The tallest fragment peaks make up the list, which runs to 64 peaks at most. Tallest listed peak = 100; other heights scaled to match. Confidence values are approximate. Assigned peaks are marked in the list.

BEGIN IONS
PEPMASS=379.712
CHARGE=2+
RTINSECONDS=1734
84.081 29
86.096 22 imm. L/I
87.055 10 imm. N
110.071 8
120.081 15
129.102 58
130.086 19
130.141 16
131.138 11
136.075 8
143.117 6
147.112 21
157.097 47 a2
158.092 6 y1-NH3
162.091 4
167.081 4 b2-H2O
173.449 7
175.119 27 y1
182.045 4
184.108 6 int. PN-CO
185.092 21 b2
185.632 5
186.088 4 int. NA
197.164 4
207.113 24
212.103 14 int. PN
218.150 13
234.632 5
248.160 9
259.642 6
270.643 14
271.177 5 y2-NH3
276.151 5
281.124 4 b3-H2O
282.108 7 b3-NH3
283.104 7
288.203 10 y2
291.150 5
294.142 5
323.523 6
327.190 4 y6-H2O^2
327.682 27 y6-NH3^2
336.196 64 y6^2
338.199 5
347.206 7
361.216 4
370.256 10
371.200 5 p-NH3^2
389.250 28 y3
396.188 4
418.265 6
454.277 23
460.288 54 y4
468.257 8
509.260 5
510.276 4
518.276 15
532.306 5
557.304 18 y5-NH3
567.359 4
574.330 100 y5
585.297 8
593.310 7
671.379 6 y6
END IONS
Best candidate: SPNATIR
Probability correct: 0.99
Modifications: none; Theoretical neutral mass: 757.4083 Da; Share of listed intensity explained: 54%; Observed mass: 757.409 Da; Order not fixed by the main ion series: none

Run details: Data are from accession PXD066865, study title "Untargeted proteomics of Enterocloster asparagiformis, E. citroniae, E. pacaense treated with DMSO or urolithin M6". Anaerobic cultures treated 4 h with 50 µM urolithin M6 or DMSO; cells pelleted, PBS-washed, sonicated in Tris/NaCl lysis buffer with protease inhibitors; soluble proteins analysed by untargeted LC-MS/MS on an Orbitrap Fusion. Sample conditions: material: cell lysate; treatment: vehicle (DMSO); time: 4 h. Protein digestion was performed with trypsin. The spectra were recorded on Orbitrap Fusion.